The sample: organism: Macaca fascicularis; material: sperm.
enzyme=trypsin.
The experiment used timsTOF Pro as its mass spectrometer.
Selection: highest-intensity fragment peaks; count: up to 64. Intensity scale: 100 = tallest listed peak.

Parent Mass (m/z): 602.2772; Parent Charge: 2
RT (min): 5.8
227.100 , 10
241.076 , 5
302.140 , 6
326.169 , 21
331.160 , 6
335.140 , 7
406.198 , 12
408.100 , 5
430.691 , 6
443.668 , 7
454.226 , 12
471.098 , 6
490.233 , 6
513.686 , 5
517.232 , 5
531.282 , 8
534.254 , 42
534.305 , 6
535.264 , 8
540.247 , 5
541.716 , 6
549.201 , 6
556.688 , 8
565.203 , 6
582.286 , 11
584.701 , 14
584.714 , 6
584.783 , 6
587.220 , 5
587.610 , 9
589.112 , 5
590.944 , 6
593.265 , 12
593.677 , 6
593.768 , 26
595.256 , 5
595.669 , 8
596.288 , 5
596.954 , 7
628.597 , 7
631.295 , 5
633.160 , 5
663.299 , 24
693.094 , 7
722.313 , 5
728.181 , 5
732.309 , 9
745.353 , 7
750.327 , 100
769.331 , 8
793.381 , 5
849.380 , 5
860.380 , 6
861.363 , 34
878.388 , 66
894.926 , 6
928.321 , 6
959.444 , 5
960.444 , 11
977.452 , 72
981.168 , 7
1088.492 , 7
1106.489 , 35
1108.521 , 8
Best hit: PEVQSEQSSGR
Match confidence: 99%
Mods: none
Molecular formula: C47H78N16O21
Calculated monoisotopic mass: 1202.5527 Da
Precursor error: -10.7 ppm
Matched intensity: 65%
Precursor neutral mass: 1202.540 Da
Peptide ends: one end was not made by the enzyme
Residues the ladder does not order: S8-R11
Matched peaks: 406.198 y(4); 534.254 y(5); 663.299 y(6); 750.327 y(7); 878.388 y(8); 977.452 y(9); 1106.489 y(10); 227.100 b(2); 326.169 b(3); 454.226 b(4); 302.140 y(3)-NH3; 517.232 y(5)-NH3; 732.309 y(7)-H2O; 860.380 y(8)-H2O; 861.363 y(8)-NH3; 430.691 y(8)-H2O++; 959.444 y(9)-H2O; 960.444 y(9)-NH3; 1088.492 y(10)-H2O; 593.265 prec-H2O++; 593.768 prec-NH3++